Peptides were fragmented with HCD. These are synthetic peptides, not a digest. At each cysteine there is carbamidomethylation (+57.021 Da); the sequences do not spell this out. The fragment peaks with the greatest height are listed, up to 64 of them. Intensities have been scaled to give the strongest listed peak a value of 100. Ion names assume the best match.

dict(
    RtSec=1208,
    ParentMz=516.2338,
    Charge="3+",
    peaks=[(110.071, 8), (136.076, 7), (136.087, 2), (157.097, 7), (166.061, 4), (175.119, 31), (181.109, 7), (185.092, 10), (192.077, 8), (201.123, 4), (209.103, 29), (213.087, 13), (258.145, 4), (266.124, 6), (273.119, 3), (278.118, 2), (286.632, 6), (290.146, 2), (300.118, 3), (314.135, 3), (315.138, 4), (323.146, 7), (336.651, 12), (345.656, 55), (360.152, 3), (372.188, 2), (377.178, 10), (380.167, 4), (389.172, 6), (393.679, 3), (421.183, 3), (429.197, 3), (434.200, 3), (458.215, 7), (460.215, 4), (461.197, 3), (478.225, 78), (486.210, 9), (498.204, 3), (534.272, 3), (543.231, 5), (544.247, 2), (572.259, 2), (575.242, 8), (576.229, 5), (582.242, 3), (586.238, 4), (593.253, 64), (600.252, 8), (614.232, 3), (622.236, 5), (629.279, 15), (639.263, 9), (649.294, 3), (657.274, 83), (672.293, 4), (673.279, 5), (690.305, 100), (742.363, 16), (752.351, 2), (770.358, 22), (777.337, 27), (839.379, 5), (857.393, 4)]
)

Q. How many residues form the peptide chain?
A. 16 residues long.

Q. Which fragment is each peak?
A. immonium H 110.071 | immonium Y 136.076 | int SP-CO 157.097 | y1 175.119 | a2 181.109 | int SP 185.092 | int LS 201.123 | b2 209.103 | int PD 213.087 | int GLS 258.145 | b3 266.124 | y2-NH3 273.119 | y2 290.146 | int SPD 300.118 | int PDT 314.135 | b4 323.146 | y6-H2O^2+ 336.651 | y6^2+ 345.656 | y3-NH3 360.152 | y3 377.178 | y7-H2O^2+ 380.167 | y7^2+ 389.172 | b10^2+ 429.197 | a5 458.215 | y4-H2O 460.215 | y4-NH3 461.197 | y4 478.225 | b5 486.210 | b6 543.231 | a7 572.259 | y5-H2O 575.242 | y5-NH3 576.229 | b7-H2O 582.242 | y5 593.253 | b7 600.252 | b14^2+ 629.279 | b8-H2O 639.263 | b8 657.274 | y6-H2O 672.293 | y6-NH3 673.279 | y6 690.305 | a9 742.363 | b9-H2O 752.351 | b9 770.358 | y7 777.337 | b10-H2O 839.379 | b10 857.393

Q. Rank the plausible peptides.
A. AHGGYGGGLSPDTSDR
Probability: 99%

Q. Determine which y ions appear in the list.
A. y1, y2, y3, y4, y5, y6 and y7.